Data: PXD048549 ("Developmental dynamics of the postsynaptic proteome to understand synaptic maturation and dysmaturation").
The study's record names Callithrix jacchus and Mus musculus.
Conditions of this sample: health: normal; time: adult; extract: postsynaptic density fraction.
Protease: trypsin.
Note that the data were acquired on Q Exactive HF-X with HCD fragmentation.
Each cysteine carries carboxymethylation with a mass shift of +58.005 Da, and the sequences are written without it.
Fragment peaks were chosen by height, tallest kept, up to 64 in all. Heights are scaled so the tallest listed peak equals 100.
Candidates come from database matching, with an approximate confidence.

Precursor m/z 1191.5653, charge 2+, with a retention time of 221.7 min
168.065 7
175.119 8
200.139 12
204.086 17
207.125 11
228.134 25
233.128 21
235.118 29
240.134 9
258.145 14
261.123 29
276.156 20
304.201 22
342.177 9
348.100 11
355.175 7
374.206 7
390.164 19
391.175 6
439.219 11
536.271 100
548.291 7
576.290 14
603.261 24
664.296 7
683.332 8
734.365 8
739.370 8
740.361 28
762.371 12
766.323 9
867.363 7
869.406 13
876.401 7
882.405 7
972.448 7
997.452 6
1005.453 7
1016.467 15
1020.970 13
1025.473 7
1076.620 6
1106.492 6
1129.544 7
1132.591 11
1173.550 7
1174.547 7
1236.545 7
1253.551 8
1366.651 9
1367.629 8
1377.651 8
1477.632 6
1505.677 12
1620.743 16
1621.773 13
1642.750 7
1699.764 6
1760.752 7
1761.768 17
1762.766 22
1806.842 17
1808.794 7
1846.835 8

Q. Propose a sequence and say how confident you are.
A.
1. NLNPHWNETFLFEGFPYEK (prob. 99%)

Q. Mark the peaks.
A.
200.139,a2
207.125,int. PH-28
228.134,b2
233.128,int. PY-28
235.118,int. PH
258.145,y2-18
261.123,int. PY
276.156,y2
342.177,b3
390.164,int. PYE
439.219,y3
536.271,y4
548.291,a5
576.290,b5
683.332,y5
734.365,a6
740.361,y6
762.371,b6
869.406,y7
876.401,b7
972.448,b16^2
1005.453,b8
1016.467,y8
1020.970,y16^2
1106.492,b9
1129.544,y9
1236.545,b10-17
1253.551,b10
1366.651,b11
1377.651,y11
1620.743,y13
1642.750,b13
1699.764,b14
1806.842,y14
1846.835,b15

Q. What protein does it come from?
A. Synaptotagmin-7 (Syt7, Q9R0N7, Mus musculus), residues 195 to 213 (shared; other genes: 1).

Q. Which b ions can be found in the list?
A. b2, b3, b5, b6, b7, b8, b9, b10, b11, b13, b14, b15 and b16.

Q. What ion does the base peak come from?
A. The identity of the m/z 536.271 peak is y4: the last 4 residues (PYEK), charge 1+.

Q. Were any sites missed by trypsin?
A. Missed cleavages: none.